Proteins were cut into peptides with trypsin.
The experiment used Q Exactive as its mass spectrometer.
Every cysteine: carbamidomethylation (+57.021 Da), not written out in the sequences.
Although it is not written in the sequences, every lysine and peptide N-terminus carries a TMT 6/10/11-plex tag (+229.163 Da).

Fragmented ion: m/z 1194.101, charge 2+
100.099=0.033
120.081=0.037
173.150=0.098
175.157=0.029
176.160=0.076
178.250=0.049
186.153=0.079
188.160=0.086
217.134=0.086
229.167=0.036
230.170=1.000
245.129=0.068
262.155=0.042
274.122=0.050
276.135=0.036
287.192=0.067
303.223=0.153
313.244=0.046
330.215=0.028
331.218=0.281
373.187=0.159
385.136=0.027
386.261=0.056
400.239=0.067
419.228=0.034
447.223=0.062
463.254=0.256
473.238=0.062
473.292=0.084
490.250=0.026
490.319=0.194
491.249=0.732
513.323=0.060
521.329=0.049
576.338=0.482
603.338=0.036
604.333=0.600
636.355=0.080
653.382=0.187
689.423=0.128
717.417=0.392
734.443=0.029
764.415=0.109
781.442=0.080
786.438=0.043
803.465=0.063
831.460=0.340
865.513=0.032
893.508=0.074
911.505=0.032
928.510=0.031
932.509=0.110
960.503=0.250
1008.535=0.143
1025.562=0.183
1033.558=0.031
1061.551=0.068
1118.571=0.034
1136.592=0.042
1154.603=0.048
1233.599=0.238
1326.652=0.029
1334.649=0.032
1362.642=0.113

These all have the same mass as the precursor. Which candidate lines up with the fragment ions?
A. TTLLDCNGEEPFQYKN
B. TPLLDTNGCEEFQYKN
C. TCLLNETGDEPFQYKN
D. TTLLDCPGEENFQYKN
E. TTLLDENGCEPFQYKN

C
Matched b and y ion counts: 9 for A, 5 for B, 17 for C, 5 for D and 9 for E.

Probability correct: 0.99
Annotation: 120.08 = imm. F, 217.13 = int(PF-28), 230.17 = intact tag, 245.13 = int(PF), 274.12 = int(CL), 276.14 = int(FQ), 303.22 = a1, 331.22 = b1, 373.19 = int(PFQ), 463.25 = a2, 473.24 = b2-18, 473.29 = y2-17, 490.32 = y2, 491.25 = b2, 521.33 = int(YK), 576.34 = a3, 604.33 = b3, 636.36 = y3-17, 653.38 = y3, 689.42 = a4, 717.42 = b4, 764.42 = y4-17, 781.44 = y4, 803.47 = a5, 831.46 = b5, 893.51 = int(PFQYK), 928.51 = y5, 932.51 = a6, 960.50 = b6, 1008.54 = y6-17, 1025.56 = y6, 1033.56 = a7, 1061.55 = b7, 1118.57 = b8, 1136.59 = y7-18, 1154.60 = y7, 1233.60 = b9, 1326.65 = y9, 1334.65 = a10, 1362.64 = b10